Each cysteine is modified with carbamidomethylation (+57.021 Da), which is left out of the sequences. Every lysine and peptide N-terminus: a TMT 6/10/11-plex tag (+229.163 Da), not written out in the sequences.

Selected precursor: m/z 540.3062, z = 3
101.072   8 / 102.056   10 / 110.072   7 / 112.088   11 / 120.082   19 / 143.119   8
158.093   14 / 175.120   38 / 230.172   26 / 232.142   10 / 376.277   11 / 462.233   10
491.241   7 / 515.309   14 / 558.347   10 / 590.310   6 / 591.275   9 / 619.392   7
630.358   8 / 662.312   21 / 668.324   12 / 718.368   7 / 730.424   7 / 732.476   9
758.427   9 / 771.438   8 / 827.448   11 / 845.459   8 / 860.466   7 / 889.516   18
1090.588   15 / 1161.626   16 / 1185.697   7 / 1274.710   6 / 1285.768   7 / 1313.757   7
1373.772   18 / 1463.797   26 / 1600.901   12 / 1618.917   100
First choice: FRPTGIQVGQMR [0.99]
Modified residues: only the fixed ones
Monoisotopic mass: 1617.8976 Da
Mass error: -0.5 ppm
Explained intensity: 50%
Species: Cupriavidus necator
Observed mass: 1617.897 Da
What each peak is:
101.072  immonium Q
112.088  immonium R-NH3
120.082  immonium F
158.093  y1-NH3+
175.120  y1+
230.172  whole tag
491.241  y4+
515.309  b7++
590.310  y5+
718.368  y6+
771.438  b5-NH3+
1185.697  b9+
1285.768  a10+
1313.757  b10+
1618.917  precursor+

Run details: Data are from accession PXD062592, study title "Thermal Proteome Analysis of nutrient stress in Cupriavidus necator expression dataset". The sample under study is from Cupriavidus necator H16. Cells lysed in urea or heated over a 30–100 °C gradient then lysed; tryptic digestion, TMT-10plex labelling for thermal profiling; nano-LC C18, 300 min gradient; Q Exactive positive mode, top-12 DDA HCD; MaxQuant search. Sample conditions: strain: H16; material: cells. The digestion used trypsin. The spectra were recorded on Q Exactive. Peaks come from MaxQuant's processed lists, in which most multiply charged fragments are given as 1+.